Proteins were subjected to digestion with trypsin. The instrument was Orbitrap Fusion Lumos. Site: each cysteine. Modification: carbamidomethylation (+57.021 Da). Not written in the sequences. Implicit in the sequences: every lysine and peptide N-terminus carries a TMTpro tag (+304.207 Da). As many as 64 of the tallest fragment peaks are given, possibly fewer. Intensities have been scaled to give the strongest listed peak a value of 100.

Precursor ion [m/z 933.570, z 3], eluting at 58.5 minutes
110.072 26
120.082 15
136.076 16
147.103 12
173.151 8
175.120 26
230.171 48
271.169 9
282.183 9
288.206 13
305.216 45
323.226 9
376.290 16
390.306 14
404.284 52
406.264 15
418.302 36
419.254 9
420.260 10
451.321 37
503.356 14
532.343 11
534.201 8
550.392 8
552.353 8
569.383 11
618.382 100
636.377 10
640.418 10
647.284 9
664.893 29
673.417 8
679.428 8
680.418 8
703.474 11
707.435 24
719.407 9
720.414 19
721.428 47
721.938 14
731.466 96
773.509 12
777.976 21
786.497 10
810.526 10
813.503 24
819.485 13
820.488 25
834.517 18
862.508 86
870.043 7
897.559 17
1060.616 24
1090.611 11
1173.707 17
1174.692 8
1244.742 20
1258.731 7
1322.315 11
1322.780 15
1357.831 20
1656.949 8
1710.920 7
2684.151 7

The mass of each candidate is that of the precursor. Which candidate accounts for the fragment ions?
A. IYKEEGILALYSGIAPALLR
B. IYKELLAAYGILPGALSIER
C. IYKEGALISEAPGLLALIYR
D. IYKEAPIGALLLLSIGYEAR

IYKEEGILALYSGIAPALLR, listed as A. b and y ions that find a matching peak: 17 for A, 3 for B, 4 for C and 3 for D.

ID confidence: 90%
Annotated peaks:
136.076  immonium Y
175.120  y1
282.183  internal IAP
288.206  y2
305.216  intact tag
390.306  a1
418.302  b1
552.353  y5-NH3
569.383  y5
636.377  b5²⁺
640.418  y6
664.893  b6²⁺
679.428  y13²⁺
721.428  b7²⁺
777.976  b8²⁺
810.526  y8
813.503  b9²⁺
820.488  y16-NH3²⁺
870.043  b10²⁺
897.559  y9
1060.616  y10
1173.707  y11
1244.742  y12
1357.831  y13